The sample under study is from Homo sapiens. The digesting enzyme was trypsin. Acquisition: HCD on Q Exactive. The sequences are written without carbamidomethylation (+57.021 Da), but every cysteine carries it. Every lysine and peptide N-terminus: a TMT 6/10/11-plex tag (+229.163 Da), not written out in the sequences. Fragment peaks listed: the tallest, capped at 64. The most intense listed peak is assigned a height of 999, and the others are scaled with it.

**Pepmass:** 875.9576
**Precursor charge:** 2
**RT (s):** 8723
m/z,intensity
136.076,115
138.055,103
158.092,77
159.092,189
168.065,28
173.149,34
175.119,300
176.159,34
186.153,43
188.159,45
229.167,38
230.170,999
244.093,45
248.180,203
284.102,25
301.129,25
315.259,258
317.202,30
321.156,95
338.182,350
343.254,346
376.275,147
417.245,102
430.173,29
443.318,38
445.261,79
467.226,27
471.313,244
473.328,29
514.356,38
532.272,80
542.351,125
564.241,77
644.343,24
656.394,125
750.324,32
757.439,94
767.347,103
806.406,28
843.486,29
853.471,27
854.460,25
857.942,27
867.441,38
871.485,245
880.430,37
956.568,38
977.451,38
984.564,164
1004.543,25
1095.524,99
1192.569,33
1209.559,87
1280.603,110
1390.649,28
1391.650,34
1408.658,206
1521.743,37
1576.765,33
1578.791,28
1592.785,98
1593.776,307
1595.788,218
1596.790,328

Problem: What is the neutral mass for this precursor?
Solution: 1749.901 Da = 2 × (m/z − 1.00728).

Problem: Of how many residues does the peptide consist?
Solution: Residue count: 12.

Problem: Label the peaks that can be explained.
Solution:
175.119,y1 +R
338.182,y2 +Y
467.226,y3 +E
767.347,y5 +WN
880.430,y6 +L
1095.524,y8 +TN
1209.559,y9 +N
1280.603,y10 +A
1408.658,y11 +Q
343.254,b1 +L
471.313,b2 +Q
542.351,b3 +A
656.394,b4 +N
757.439,b5 +T
871.485,b6 +N
984.564,b7 +L
158.092,y1-NH3
321.156,y2-NH3
564.241,y4-NH3
750.324,y5-NH3
977.451,y7-NH3
1390.649,y11-H2O
1391.650,y11-NH3
853.471,b6-H2O
854.460,b6-NH3
315.259,a1
443.318,a2
514.356,a3
843.486,a6
956.568,a7
867.441,parent-NH3++
244.093,internal NE
301.129,internal WN
430.173,internal WNE
136.076,immonium Y
159.092,immonium W
230.170,intact tag

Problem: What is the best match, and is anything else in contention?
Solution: LQANTNLWNEYR [99%]

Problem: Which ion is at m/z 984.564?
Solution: m/z 984.564, ion b7, the first 7 residues (LQANTNL), charge 1+.

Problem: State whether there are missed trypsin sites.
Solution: The peptide contains none.

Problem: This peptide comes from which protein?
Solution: EPM2A-interacting protein 1 (EPM2AIP1, Q7L775), residues 510 to 521.